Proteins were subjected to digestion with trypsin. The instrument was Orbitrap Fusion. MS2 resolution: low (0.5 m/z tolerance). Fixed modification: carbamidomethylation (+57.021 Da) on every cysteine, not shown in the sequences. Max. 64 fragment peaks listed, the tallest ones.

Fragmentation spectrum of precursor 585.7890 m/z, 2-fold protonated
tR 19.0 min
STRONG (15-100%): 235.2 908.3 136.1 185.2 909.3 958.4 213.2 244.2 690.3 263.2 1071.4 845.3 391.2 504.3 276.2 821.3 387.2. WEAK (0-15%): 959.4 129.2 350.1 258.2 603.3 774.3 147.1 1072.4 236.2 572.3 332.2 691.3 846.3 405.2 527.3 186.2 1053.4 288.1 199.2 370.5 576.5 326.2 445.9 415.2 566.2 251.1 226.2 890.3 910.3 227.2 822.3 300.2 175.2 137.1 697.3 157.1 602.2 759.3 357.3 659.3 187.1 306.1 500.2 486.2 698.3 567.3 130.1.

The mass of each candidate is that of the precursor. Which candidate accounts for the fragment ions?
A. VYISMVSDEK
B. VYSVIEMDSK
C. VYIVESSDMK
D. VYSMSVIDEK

Choice D (VYSMSVIDEK). How many b and y ions match? 6 for A, 8 for B, 6 for C and 11 for D.

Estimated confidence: confident, 99%
Fragment matches: y_1-H2O at 129.2; Y immonium at 136.1; y_1 at 147.1; a_2 at 235.2; y_2-H2O at 258.2; b_2 at 263.2; y_2 at 276.2; b_3-H2O at 332.2; b_3 at 350.1; y_3 at 391.2; y_4-H2O at 486.2; y_4 at 504.3; y_5 at 603.3; y_6 at 690.3; y_6 isotope at 691.3; y_7 at 821.3; y_7 isotope at 822.3; y_8-H2O at 890.3; y_8 at 908.3; y_8 isotope at 909.3; y_9-H2O at 1053.4; y_9 at 1071.4; y_9 isotope at 1072.4